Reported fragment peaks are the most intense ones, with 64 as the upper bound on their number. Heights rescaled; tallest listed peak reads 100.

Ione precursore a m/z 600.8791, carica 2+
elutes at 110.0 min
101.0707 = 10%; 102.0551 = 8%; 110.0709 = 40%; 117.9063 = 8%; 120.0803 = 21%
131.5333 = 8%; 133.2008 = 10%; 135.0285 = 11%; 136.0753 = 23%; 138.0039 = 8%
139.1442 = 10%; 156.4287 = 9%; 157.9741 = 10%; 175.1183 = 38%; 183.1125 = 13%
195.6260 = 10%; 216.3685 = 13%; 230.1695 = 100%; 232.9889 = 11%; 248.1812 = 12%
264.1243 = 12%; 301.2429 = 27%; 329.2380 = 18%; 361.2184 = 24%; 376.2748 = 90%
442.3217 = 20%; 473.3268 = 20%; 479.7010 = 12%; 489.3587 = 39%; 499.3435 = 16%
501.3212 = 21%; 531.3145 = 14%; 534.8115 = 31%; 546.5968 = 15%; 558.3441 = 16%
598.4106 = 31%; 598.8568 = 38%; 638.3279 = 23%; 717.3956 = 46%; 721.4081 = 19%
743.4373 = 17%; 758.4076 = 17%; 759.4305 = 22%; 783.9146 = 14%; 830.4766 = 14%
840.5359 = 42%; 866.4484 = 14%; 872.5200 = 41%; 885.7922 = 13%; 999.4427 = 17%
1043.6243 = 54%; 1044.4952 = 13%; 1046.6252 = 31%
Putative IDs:
1. (tmt)-VLGVLEVSR	firm, 99%
Modified residues: a TMT 6/10/11-plex tag on the N-terminus; Monoisotopic mass: 1199.7441 Da; Precursor mass error: -0.3 ppm; Intensity explained: 32%; Backbone bonds with an ion: 6 of 8; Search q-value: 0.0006; From protein: PPM-type phosphatase domain-containing protein (ILKAP, A0ABI7WYL4); Protein positions: 356-364; Order taken from the database: L5-E6, V7-S8
Assignments:
175.1183,y1
361.2184,y3
759.4305,y7
872.5200,y8
329.2380,b1
442.3217,b2
499.3435,b3
598.4106,b4
840.5359,b6
301.2429,a1
102.0551,E immonium
230.1695,whole tag

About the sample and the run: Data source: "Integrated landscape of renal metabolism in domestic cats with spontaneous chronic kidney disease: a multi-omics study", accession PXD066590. organism=Felis catus. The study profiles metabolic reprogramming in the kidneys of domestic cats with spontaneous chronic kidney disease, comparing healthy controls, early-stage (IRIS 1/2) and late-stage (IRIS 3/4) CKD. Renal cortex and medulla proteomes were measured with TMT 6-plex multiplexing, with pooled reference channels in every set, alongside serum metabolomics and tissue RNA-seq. Sample details: material: kidney medulla. The proteins were cleaved with trypsin. Run on Orbitrap Fusion Lumos.